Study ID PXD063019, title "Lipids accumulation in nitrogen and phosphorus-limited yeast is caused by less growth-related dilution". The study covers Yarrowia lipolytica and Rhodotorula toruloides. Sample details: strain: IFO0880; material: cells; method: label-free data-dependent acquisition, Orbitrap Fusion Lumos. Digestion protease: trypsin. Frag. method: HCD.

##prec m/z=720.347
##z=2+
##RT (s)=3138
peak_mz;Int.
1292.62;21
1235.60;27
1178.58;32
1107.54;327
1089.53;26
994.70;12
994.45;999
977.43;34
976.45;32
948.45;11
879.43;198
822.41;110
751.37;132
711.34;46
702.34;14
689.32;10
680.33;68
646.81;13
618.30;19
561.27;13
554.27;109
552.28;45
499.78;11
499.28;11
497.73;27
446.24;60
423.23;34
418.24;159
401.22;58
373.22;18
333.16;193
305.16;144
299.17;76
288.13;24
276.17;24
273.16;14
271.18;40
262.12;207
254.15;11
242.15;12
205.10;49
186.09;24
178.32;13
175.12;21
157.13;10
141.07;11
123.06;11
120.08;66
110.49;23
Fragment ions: 175.12: y1 +R, 276.17: y2 +T, 423.23: y3 +F, 552.28: y4 +E, 680.33: y5 +Q, 751.37: y6 +A, 822.41: y7 +A, 879.43: y8 +G, 994.45: y9 +D, 497.73: y9++, 1107.54: y10 +L, 554.27: y10++, 1178.58: y11 +A, 1235.60: y12 +G, 618.30: y12++, 1292.62: y13 +G, 646.81: y13++, 205.10: b2 +FG, 262.12: b3 +G, 333.16: b4 +A, 446.24: b5 +L, 561.27: b6 +D, 976.45: y9-H2O, 977.43: y9-NH3, 1089.53: y10-H2O, 305.16: a4, 418.24: a5, 711.34: precursor-H2O++, 186.09: internal-GGA, 242.15: internal-GAL, 299.17: internal-GGAL, 120.08: immonium F
Proposed peptide: FGGALDGAAQEFTR
Estimated confidence: 99%
Not ruled out: none close
Elemental formula: C63H94N18O21; Calculated mass: 1438.6841 Da; Matched intensity: 92%; Cleavages seen: 13 of 13; Neutral mass: 1438.679 Da; Order not fixed by the main ion series: none